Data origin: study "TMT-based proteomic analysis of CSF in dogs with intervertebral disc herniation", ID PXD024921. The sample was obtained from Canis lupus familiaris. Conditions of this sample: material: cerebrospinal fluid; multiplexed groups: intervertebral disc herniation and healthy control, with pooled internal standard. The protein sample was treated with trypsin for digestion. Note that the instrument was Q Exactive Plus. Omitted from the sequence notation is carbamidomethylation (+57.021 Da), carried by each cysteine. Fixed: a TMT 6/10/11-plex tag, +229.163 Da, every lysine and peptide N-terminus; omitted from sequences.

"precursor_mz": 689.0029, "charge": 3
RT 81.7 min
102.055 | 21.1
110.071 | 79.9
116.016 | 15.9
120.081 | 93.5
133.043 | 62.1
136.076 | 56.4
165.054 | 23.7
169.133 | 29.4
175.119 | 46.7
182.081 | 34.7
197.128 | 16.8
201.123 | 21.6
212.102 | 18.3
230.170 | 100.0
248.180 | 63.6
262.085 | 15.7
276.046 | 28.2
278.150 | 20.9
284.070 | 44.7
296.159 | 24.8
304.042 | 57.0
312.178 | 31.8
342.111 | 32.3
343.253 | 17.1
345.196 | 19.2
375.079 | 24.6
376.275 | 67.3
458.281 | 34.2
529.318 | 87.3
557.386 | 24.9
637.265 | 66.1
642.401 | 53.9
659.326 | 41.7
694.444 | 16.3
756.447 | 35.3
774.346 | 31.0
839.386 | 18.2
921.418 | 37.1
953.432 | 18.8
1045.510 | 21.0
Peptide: DIAINCEVFN[+0.9840]FAEHR (prob. 0.99)
Molecular formula: C88[13C]4H138N23[15N]O28S
Precursor error: -3.3 ppm
Intensity explained: 51%
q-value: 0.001
Observed mass: 2063.987 Da
Fragment matches:
y1 +R	175.119
y2 +H	312.178
y5 +FAE	659.326
y6 +N[+0.9840]	774.346
y7 +F	921.418
b1 +D	345.196
b2 +I	458.281
b3 +A	529.318
b4 +I	642.401
b5 +N	756.447
b7 +CE	1045.510
imm(E)	102.055
imm(H)	110.071
imm(F)	120.081
imm(C(cam))	133.043
whole tag	230.170